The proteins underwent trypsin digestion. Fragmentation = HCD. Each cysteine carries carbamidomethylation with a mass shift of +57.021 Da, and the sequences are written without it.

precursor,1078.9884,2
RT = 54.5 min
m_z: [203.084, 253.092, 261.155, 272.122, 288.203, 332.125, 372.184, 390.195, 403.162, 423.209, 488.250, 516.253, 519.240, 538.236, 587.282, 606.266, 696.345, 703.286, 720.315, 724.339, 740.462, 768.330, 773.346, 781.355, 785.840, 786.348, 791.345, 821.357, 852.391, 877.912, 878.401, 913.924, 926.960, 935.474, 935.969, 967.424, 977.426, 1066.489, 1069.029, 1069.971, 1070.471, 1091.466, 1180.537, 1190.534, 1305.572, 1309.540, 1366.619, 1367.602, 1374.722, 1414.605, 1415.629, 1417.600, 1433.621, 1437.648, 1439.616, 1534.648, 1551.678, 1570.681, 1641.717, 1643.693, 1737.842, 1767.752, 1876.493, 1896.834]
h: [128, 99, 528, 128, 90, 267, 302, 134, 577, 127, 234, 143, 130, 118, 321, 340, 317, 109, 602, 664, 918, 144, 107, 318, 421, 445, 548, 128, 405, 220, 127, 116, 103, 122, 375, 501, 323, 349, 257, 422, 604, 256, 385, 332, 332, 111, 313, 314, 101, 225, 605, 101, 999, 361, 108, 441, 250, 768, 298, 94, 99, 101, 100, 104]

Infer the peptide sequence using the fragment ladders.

Precursor at m/z 1078.9884 and 2+, hence neutral mass 2155.962 Da.

y ladder, starting at 19.018 for water plus a proton, read from the C-terminus:
y2 261.155: +242.137 = a gap (could be E + L/I, or K + N, in either order)
y3 390.195: +129.040 = E
y4 519.240: +129.045 = E
y5 606.266: +87.026 = S
y6 720.315: +114.049 = N
y7 791.345: +71.030 = A
y8 977.426: +186.081 = W
y9 1091.466: +114.040 = N
y10 1190.534: +99.068 = V
y11 1305.572: +115.038 = D
y(n) 1433.621: +128.049 = a gap (could be Q, or A + G, in either order)
y(n) 1570.681: +137.060 = H
y(n) 1641.717: +71.036 = A
MH+ - last y ion: 515.25 = an unassigned stretch

The b-ion series, read from the N-terminus, with a start of 1.007 (one proton):
b2 203.084: +202.077 = a gap (could be A + M, or D + S, or T + T, in either order)
b3 332.125: +129.041 = E
b4 403.162: +71.037 = A
b5 516.253: +113.091 = L/I
b6 587.282: +71.029 = A
b7 724.339: +137.057 = H
b8 781.355: +57.016 = G
b9 852.391: +71.036 = A
b10 967.424: +115.033 = D
b11 1066.489: +99.065 = V
b12 1180.537: +114.048 = N
b13 1366.619: +186.082 = W
b14 1437.648: +71.029 = A
b15 1551.678: +114.030 = N
b17 1767.752: +216.074 = a gap (could be D + T, or E + S, in either order)
Beyond the last b ion, up to the whole peptide (MH+, less water): 371.21 = an unassigned stretch

These singly charged ions give only part of the sequence: {202.077}EALAHGADVNWANSEE{242.137}. L = Leu or Ile.

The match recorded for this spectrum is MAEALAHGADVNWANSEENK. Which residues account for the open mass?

- MA: calculated 202.078, observed 202.077
- NK: calculated 242.138, observed 242.137
Whole peptide: calculated 2155.959 Da, measured 2155.962.

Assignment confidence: high, 99%
Ion assignments:
1433.621: y13
1570.681: y14
724.339: b7
1415.629: y13-H2O
1070.471: p-NH3(2+)
720.315: y6
403.162: b4
791.345: y7
261.155: y2
967.424: b10
786.348: y14(2+) iso1
1534.648: b15-NH3
1069.971: p-H2O(2+)
785.840: y14(2+)
852.391: b9
1180.537: b12
1437.648: b14
1066.489: b11
606.266: y5
1190.534: y10
1305.572: y11
977.426: y8
587.282: b6
781.355: b8
696.345: a7
1366.619: b13
372.184: y3-H2O
1641.717: y15
332.125: b3
1091.466: y9
1551.678: b15
488.250: a5
877.912: y16(2+)
516.253: b5
390.195: y3
519.240: y4
203.084: b2
821.357: y15(2+)
272.122: int AEA
703.286: y6-NH3
773.346: y7-H2O
1896.834: b18
1767.752: b17
Likely co-fragmented peptide: VWHDKDKDTSSDPLLELR/2 at m/z 1077.54, with y2 288.203, b3 423.209, b4 538.236, y6 740.462, b15 1737.842